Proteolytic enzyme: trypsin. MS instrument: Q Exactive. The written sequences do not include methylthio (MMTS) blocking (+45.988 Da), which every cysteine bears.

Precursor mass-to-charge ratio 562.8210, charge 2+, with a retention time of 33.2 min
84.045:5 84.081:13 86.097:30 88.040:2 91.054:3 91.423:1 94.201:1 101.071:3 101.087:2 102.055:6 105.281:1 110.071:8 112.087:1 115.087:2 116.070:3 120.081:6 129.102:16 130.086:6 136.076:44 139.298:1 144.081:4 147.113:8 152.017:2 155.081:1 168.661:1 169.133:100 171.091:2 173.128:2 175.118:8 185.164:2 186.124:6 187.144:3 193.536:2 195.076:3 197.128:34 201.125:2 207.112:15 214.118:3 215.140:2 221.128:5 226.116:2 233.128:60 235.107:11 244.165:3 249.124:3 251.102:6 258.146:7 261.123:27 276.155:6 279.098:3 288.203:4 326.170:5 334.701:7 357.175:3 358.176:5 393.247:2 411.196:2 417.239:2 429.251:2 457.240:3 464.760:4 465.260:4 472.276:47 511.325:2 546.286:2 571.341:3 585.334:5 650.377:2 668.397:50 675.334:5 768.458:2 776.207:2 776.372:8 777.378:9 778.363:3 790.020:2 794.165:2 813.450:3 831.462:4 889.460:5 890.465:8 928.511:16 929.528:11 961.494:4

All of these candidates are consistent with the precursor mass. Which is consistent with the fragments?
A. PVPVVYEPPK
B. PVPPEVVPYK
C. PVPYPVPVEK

PVPYPVPVEK, candidate C.

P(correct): 99%
Fragment annotation: 169.133: a2; 233.128: PY-CO internal; 668.397: y6; 472.276: y4; 136.076: Y immonium; 197.128: b2; 261.123: PY internal; 129.102: y1-H2O; 928.511: y8; 84.081: K-NH3 immonium; 147.113: y1; 334.701: y6^2+; 258.146: y2-H2O; 276.155: y2; 130.086: y1-NH3; 102.055: E immonium; 326.170: PVE internal; 358.176: PYP internal; 84.045: E-H2O immonium; 465.260: y8^2+ isotope; 464.760: y8^2+; 831.462: y7; 571.341: y5; 813.450: y7-H2O; 457.240: b4; 429.251: a4; 393.247: PVPV internal